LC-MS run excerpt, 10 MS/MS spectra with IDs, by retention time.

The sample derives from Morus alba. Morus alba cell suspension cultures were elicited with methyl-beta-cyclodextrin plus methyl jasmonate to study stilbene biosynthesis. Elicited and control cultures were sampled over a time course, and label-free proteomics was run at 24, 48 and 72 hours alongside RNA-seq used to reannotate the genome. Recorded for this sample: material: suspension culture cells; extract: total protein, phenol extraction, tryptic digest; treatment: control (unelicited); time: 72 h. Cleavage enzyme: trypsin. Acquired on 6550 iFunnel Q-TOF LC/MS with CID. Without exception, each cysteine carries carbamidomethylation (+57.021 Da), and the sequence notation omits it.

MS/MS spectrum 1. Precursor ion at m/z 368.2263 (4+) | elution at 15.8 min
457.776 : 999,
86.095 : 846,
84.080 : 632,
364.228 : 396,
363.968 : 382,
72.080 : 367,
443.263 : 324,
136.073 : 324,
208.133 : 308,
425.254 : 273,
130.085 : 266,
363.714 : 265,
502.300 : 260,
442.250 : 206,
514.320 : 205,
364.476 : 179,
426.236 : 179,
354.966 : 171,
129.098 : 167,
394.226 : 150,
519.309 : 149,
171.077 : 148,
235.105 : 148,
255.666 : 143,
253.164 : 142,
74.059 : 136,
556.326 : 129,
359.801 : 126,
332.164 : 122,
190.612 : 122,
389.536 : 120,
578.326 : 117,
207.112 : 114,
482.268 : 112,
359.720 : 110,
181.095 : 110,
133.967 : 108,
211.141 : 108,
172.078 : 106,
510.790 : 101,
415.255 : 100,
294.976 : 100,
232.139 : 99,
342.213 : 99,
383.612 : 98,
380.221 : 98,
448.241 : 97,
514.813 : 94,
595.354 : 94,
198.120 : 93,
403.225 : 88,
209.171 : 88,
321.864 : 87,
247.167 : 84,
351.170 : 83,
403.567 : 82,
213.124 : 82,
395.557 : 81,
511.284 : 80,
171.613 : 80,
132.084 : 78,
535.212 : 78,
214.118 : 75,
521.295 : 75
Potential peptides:
* KVNTLIRPDGTKK [90%]
Elemental formula: C64H116N20O19; Precursor mass error: +2.4 ppm
Peak annotations: 72.080 is imm V, 74.059 is y1^2, 84.080 is imm K-NH3, 86.095 is imm L/I, 130.085 is y1-NH3, 171.613 is b3^2, 208.133 is y4-H2O^2, 211.141 is b2-NH3, 214.118 is int(VN), 342.213 is b3, 363.968 is parent-NH3^4, 425.254 is b4-H2O, 426.236 is b4-NH3, 443.263 is b4, 457.776 is y8^2, 510.790 is b9-NH3^2, 514.320 is y9^2, 519.309 is b9^2, 556.326 is y10-NH3^2

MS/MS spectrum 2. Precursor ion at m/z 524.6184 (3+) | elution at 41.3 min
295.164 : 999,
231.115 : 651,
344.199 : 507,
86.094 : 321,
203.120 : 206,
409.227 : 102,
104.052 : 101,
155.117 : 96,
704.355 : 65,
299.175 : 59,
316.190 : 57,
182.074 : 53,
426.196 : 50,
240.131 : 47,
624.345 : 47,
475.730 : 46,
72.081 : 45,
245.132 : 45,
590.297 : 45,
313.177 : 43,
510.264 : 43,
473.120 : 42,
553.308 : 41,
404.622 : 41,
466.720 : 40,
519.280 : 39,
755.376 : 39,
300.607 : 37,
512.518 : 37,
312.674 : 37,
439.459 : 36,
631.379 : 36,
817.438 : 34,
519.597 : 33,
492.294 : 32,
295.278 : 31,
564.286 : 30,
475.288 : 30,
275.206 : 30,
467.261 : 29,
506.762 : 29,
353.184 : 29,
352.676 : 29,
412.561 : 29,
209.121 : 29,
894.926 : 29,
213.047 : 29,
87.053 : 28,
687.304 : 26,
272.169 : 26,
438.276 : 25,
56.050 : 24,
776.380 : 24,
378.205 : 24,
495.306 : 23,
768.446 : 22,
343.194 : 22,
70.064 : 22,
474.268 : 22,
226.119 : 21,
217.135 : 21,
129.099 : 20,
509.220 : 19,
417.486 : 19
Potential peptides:
* DRPALAMLNDAEKK [90%]
Elemental formula: C66H114N20O22S; Precursor mass error: +12.5 ppm; Protein: Cysteine synthase (L484_012393, W9QLN4); Location: 98-111
Peak annotations: 70.064 is imm P, 86.094 is imm L/I, 104.052 is imm M, 275.206 is y2, 312.674 is b6^2, 352.676 is y6^2, 409.227 is y7^2, 475.288 is y4, 510.264 is y9^2, 553.308 is b5, 624.345 is b6, 704.355 is y6, 755.376 is b7, 817.438 is y7

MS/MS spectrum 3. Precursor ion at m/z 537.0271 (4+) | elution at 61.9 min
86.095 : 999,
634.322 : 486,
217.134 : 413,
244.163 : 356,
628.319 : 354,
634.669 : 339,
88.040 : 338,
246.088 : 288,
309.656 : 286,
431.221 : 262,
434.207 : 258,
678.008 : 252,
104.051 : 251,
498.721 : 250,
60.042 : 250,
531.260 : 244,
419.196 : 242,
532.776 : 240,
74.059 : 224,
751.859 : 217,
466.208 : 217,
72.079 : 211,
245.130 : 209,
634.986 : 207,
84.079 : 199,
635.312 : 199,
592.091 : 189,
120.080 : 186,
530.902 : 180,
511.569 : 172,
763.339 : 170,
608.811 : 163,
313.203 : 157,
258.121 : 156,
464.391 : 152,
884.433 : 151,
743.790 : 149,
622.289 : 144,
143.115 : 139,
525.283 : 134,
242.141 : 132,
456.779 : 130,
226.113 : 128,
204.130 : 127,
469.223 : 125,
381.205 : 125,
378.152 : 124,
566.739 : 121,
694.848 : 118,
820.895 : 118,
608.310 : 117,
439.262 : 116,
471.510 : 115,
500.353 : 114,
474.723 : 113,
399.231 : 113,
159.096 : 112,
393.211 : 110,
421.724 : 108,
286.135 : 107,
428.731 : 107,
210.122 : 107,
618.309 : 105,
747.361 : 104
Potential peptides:
* IMGLDLPHGGHLSHGFMTPK [85%]
Elemental formula: C96H149N27O25S2; Precursor mass error: +6.2 ppm
Peak annotations: 74.059 is y1^2, 84.079 is imm K-NH3, 86.095 is imm L/I, 88.040 is imm D, 104.051 is imm M, 120.080 is imm F, 217.134 is a2, 244.163 is y2, 245.130 is b2, 286.135 is int(GLD), 469.223 is y13^3, 532.776 is parent-NH3^4, 634.322 is y18^3, 678.008 is y19^3, 751.859 is y14^2

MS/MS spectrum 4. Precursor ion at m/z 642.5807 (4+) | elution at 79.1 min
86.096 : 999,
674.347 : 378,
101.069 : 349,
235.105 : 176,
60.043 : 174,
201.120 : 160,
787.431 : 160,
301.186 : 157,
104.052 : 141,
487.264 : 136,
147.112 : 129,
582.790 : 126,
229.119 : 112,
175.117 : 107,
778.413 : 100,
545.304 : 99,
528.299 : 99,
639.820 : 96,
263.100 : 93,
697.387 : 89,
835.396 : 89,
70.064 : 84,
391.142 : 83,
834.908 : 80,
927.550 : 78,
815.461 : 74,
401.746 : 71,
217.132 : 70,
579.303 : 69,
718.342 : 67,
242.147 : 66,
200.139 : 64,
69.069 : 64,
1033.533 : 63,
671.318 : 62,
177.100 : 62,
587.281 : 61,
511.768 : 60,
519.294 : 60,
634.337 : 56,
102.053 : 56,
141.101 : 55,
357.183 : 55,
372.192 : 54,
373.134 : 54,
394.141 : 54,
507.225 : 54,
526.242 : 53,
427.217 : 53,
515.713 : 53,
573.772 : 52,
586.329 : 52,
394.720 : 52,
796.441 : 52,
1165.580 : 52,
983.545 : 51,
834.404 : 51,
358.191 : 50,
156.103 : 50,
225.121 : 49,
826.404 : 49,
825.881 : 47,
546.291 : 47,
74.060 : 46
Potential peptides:
* IQVEHPVTEMISSTDLIEEQIR [90%]
Elemental formula: C110H183N29O39S; Precursor mass error: -0.5 ppm; Protein: Biotin carboxylase (L484_008219, W9RVM8); Location: 359-380
Peak annotations: 70.064 is imm P, 74.060 is imm T, 86.096 is imm L/I, 101.069 is imm Q, 104.052 is imm M, 175.117 is y1, 225.121 is b2-NH3, 242.147 is b2, 427.217 is int(PVTE), 545.304 is y4, 582.790 is b10^2, 674.347 is y5, 787.431 is y6, 825.881 is b15-NH3^2, 834.404 is b15^2, 834.908 is b15^2 isotope, 1033.533 is b9

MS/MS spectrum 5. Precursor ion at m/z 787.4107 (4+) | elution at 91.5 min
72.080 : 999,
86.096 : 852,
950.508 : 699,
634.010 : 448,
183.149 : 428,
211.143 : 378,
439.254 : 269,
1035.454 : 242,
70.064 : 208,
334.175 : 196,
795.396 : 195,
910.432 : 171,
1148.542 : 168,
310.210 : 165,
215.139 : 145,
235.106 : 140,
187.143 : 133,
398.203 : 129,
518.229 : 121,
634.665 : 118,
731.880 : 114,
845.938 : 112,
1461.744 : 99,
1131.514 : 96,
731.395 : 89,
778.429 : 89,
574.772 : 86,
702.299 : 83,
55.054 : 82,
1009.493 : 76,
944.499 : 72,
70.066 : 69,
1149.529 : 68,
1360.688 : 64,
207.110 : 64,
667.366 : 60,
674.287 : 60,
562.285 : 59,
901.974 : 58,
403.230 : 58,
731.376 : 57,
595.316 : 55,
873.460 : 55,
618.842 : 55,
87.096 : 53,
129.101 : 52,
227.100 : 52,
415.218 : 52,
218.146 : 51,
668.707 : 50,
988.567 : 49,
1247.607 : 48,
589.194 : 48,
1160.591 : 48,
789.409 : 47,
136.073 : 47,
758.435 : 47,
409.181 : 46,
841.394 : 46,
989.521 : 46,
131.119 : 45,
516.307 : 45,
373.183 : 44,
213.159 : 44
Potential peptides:
* YAVICQENGLVPIVEPEILVDGPHDIEK [90%]
Elemental formula: C141H224N34O45S; Precursor mass error: +4.2 ppm; Protein: Fructose-bisphosphate aldolase (L484_013807, W9R450); Location: 169-196
Peak annotations: 70.066 is imm P, 72.080 is imm V, 86.096 is imm L/I, 129.101 is y1-H2O, 136.073 is imm Y, 183.149 is int(PI-CO), 207.110 is a2, 211.143 is int(PI), 213.159 is int(VI), 227.100 is int(EP), 235.106 is b2, 310.210 is int(LVP), 334.175 is b3, 398.203 is y7^2, 439.254 is int(PIVE), 634.010 is y17^3, 667.366 is int(PEILVD), 731.376 is y13^2, 795.396 is y7, 901.974 is y16^2, 910.432 is y8, 950.508 is y17^2, 1009.493 is y9, 1035.454 is b9, 1131.514 is b10-NH3, 1148.542 is b10, 1247.607 is b11, 1461.744 is y13

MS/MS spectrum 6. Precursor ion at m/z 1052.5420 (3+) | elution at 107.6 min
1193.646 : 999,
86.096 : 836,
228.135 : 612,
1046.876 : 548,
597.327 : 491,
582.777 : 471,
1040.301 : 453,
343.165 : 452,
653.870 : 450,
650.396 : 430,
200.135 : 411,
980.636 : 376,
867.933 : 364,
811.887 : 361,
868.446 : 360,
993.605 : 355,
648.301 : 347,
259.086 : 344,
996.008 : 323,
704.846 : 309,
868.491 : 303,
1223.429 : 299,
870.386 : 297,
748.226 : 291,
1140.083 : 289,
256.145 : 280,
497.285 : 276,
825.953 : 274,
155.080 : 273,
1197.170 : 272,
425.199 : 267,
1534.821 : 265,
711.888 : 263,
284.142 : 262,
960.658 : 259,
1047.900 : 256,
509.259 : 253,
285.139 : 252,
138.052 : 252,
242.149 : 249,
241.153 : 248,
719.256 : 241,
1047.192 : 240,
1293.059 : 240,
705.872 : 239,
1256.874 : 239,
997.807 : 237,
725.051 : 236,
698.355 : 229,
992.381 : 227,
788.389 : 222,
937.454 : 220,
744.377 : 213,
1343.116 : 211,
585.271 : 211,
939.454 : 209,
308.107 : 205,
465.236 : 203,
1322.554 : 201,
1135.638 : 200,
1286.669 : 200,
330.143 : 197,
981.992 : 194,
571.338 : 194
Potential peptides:
* KGGAYTGEISAEMLVNLDIPWVIIGHSER [90%]
Elemental formula: C141H223N37O43S; Precursor mass error: -2.5 ppm; Protein: Triosephosphate isomerase, cytosolic (L484_010743, W9S728); Location: 71-99
Peak annotations: 86.096 is imm L/I, 509.259 is b11-H2O^2, 582.777 is b12^2, 585.271 is y5, 597.327 is y10^2, 648.301 is b13^2, 653.870 is y11^2, 698.355 is y6, 704.846 is b14^2, 867.933 is b17^2, 981.992 is b19^2, 1046.876 is parent-NH3^3, 1140.083 is y20^2, 1193.646 is y10, 1534.821 is y13

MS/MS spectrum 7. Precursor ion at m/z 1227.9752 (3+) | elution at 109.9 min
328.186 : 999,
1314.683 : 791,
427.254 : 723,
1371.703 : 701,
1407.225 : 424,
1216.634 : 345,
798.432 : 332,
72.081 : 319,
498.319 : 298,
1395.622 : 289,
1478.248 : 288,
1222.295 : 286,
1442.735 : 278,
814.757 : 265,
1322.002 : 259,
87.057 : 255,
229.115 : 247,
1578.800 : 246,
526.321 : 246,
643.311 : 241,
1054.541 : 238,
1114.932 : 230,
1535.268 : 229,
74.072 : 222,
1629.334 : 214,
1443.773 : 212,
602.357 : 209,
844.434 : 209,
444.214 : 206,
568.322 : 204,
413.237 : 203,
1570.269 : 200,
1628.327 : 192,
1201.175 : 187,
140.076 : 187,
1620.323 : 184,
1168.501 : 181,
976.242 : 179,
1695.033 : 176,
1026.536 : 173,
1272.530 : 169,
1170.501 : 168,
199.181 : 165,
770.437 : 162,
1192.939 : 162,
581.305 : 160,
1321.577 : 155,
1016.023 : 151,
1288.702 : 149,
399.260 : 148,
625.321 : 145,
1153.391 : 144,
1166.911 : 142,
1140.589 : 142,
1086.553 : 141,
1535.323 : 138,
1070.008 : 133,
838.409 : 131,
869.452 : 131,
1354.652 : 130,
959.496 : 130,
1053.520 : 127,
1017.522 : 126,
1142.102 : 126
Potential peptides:
* IDVVVSNAAANPSVDSILETQDSVLDKLWEINVK [90%]
Elemental formula: C162H265N41O56; Precursor mass error: -3.0 ppm; Protein: Dehydrogenase/reductase SDR family member 4 (L484_013612, W9QX41); Location: 90-123
Peak annotations: 72.081 is imm V, 229.115 is b2, 328.186 is b3, 399.260 is a4, 413.237 is int(DVVV), 427.254 is b4, 526.321 is b5, 602.357 is y5, 770.437 is a8, 798.432 is b8, 869.452 is b9, 1054.541 is b11, 1222.295 is parent-NH3^3, 1314.683 is y23^2, 1371.703 is y24^2, 1407.225 is y25^2, 1442.735 is y26^2, 1478.248 is y27^2, 1535.268 is y28^2, 1570.269 is y29-NH3^2, 1578.800 is y29^2, 1628.327 is y30^2

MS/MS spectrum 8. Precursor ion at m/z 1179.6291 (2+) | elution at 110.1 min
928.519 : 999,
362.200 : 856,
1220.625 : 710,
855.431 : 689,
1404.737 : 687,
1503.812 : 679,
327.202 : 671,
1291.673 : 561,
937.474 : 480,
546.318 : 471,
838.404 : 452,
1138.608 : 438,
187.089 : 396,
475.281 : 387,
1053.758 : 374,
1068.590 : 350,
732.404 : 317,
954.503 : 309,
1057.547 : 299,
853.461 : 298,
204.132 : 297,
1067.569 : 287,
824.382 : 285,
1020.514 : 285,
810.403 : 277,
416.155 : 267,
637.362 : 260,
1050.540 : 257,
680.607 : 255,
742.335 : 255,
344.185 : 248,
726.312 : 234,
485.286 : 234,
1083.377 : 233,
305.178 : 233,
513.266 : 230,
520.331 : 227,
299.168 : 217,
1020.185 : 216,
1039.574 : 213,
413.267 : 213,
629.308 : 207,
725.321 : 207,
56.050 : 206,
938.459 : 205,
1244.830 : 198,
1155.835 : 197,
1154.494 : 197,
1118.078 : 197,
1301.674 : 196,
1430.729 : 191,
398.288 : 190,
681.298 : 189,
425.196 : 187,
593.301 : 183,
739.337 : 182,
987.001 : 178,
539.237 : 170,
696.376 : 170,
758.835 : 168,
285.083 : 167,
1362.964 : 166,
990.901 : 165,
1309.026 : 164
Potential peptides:
* VLNWDNIVLAYEPVWAIGTGK [99%]
Elemental formula: C112H168N26O30; Precursor mass error: +0.7 ppm; Protein: Triosephosphate isomerase (L484_025239, W9S4U6); Location: 155-175
Peak annotations: 204.132 is y2, 305.178 is y3, 327.202 is b3, 344.185 is y4-H2O, 362.200 is y4, 416.155 is int(NWD), 475.281 is y5, 546.318 is y6, 725.321 is b6-NH3, 732.404 is y7, 742.335 is b6, 838.404 is b7-NH3, 855.431 is b7, 928.519 is y9, 937.474 is b8-NH3, 954.503 is b8, 1039.574 is y10-H2O, 1050.540 is b9-NH3, 1057.547 is y10, 1067.569 is b9, 1138.608 is b10, 1220.625 is y11, 1291.673 is y12, 1301.674 is b11, 1404.737 is y13, 1430.729 is b12, 1503.812 is y14

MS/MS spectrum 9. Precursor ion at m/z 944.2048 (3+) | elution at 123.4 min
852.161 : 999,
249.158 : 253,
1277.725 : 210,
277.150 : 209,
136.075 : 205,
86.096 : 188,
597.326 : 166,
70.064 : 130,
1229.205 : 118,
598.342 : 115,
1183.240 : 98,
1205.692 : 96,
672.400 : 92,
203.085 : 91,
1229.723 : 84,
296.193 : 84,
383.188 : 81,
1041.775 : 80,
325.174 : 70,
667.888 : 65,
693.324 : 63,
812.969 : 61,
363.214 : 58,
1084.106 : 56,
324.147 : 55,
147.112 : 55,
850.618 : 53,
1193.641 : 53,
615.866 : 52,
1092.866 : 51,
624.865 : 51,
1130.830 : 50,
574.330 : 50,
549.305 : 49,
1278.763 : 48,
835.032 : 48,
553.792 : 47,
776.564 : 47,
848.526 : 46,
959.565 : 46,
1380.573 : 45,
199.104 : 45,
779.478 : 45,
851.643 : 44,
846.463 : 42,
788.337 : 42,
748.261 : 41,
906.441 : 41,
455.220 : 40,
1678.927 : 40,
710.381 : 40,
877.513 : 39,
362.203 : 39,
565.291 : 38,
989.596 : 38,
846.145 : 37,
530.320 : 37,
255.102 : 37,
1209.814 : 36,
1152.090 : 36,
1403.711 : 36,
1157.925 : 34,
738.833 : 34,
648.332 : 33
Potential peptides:
* YLPPELQVVLISATLPHEILEITNK [90%]
Elemental formula: C132H216N30O38; Precursor mass error: +1.2 ppm; Protein: RNA helicase (L484_014963, W9SYJ0); Location: 208-232
Peak annotations: 70.064 is imm P, 86.096 is imm L/I, 136.075 is imm Y, 147.112 is y1, 249.158 is a2, 277.150 is b2, 362.203 is y3, 565.291 is int(PPELQ), 597.326 is y10^2, 1193.641 is y10, 1229.205 is y22^2, 1277.725 is y23^2, 1678.927 is y15

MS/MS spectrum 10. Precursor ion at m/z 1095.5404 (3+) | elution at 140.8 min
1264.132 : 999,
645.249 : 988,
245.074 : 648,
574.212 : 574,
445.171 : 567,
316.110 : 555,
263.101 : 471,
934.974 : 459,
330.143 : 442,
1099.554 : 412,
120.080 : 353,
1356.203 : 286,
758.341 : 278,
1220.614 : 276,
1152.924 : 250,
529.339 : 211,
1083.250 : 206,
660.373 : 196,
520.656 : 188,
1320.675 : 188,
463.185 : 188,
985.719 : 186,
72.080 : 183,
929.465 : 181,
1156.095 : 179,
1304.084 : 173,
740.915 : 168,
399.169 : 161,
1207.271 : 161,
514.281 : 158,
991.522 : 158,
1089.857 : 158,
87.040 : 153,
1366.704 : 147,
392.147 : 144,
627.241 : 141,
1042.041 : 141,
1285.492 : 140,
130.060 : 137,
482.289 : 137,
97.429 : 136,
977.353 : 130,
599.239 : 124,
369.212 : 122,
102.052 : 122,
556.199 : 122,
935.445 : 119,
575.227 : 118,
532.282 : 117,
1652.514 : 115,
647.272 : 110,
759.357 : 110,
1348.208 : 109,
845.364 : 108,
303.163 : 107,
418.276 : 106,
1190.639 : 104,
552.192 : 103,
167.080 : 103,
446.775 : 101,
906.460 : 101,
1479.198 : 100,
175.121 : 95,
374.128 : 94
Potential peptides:
* [Gln->pyro-Glu]-QAFDEAISELDTLGEDSYKDSTLIMQLLR [99%]
Elemental formula: C143H226N34O52S; Precursor mass error: +5.7 ppm; Protein: 14-3-3 protein 4 (L484_008661, W9RXJ7); Location: 302-330
Peak annotations: 120.080 is imm F, 175.121 is y1, 263.101 is int(FD), 330.143 is b3, 392.147 is int(FDE), 445.171 is b4, 463.185 is int(AFDE), 529.339 is y4, 556.199 is b5-H2O, 574.212 is b5, 627.241 is b6-H2O, 645.249 is b6, 740.915 is y12^2, 758.341 is b7, 845.364 is b8, 906.460 is y15^2, 934.974 is y16^2, 991.522 is y17^2, 1042.041 is y18^2, 1089.857 is parent-NH3^3, 1099.554 is y19^2, 1156.095 is y20^2, 1220.614 is y21^2, 1264.132 is y22^2, 1304.084 is b24-H2O^2, 1320.675 is y23^2, 1356.203 is y24^2